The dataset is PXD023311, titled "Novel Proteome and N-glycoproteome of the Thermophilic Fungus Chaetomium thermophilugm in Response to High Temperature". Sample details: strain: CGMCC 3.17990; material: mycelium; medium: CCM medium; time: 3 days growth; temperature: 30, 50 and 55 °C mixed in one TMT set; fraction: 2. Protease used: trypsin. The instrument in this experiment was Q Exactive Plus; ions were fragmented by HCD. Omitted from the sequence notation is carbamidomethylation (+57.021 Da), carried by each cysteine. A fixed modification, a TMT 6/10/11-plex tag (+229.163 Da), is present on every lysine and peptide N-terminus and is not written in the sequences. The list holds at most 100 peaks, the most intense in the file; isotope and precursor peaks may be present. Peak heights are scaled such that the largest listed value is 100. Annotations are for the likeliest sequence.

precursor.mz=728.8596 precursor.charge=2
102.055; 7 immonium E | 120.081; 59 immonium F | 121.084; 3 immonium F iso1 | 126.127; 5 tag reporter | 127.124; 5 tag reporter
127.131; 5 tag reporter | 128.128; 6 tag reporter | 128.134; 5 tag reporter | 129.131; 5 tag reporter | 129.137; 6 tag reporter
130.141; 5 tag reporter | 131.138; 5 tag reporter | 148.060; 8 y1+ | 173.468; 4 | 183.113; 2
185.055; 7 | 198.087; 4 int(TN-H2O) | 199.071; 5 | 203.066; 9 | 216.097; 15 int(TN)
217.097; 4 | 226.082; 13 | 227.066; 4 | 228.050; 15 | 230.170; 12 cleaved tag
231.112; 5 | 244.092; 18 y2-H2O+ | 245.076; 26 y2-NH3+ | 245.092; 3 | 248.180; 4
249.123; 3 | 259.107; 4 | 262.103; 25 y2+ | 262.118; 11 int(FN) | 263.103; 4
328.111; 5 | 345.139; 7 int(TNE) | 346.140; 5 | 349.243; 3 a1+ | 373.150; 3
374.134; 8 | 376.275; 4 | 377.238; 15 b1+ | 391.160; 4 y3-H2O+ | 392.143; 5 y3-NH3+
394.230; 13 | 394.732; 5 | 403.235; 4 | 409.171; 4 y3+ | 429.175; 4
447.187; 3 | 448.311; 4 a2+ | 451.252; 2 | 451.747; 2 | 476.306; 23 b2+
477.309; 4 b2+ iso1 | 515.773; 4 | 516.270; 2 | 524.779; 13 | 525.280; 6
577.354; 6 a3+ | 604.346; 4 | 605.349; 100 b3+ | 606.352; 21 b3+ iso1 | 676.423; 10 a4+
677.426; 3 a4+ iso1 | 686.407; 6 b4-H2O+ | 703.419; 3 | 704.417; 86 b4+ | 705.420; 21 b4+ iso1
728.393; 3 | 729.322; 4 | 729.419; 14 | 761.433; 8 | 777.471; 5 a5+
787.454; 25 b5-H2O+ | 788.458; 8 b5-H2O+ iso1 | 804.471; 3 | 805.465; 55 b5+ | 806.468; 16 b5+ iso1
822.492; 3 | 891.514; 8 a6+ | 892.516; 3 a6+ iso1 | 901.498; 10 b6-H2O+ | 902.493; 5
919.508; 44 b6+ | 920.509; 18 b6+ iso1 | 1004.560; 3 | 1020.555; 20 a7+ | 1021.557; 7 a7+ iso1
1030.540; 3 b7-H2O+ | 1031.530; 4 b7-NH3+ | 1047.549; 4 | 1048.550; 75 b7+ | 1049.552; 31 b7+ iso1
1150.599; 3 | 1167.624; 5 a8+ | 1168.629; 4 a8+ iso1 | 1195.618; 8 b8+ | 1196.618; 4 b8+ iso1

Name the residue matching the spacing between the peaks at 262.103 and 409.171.
Peak-to-peak difference 147.068; matches phenylalanine (F), residue mass 147.068.

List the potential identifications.
FVEVTNEFNE
ID confidence: high
Also possible: none close

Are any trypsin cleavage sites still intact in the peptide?
It has none.